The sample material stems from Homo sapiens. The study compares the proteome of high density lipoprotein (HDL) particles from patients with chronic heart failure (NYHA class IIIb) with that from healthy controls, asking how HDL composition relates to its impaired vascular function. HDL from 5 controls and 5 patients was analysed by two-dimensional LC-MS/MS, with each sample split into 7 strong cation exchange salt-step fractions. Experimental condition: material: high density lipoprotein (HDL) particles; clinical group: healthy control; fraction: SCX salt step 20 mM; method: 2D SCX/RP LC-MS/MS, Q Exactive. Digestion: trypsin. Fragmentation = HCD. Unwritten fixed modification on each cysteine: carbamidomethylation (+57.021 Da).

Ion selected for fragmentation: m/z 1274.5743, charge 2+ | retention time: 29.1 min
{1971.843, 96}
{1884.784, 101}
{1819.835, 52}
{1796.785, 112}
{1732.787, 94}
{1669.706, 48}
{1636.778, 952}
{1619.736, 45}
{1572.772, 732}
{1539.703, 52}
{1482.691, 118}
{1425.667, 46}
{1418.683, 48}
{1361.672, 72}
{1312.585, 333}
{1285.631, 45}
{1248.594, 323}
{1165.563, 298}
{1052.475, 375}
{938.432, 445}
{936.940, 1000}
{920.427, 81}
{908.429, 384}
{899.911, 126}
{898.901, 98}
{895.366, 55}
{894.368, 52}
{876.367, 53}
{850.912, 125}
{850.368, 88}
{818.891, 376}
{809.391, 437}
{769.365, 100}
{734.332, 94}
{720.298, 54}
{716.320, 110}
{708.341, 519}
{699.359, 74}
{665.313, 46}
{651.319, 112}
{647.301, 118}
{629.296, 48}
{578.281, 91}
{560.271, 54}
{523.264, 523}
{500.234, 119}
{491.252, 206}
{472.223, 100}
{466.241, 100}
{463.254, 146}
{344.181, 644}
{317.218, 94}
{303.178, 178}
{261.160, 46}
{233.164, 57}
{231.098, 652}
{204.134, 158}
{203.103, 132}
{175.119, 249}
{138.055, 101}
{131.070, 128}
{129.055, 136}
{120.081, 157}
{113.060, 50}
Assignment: TELFSSSCPGGIM(ox)LNETGQGYQR
Confidence: almost certain
PTMs: oxidation on M13; Matched intensity: 73%; From protein: Apolipoprotein M (APOM, O95445); Location: 121-143; Protein's organism: Homo sapiens; Measured neutral mass: 2547.134 Da
Fragment annotation:
120.081 → imm F
175.119 → y1
203.103 → a2
231.098 → b2
233.164 → LF-CO internal
261.160 → LF internal
303.178 → y2
344.181 → b3
463.254 → a4
466.241 → y3
472.223 → PGGIM(ox) internal
491.252 → b4
523.264 → y4
560.271 → b5-H2O
578.281 → b5
647.301 → b6-H2O
651.319 → y5
665.313 → b6
708.341 → y6
734.332 → b7-H2O
809.391 → y7
818.891 → y15^2
894.368 → b8-H2O
895.366 → b8-H2O+i
898.901 → y16^2
920.427 → y8-H2O
938.432 → y8
1052.475 → y9
1165.563 → y10
1248.594 → y11-CH4SO
1312.585 → y11
1361.672 → y12-CH4SO
1425.667 → y12
1482.691 → y13
1572.772 → y15-CH4SO
1619.736 → y15-NH3
1636.778 → y15
1796.785 → y16
1819.835 → y17-CH4SO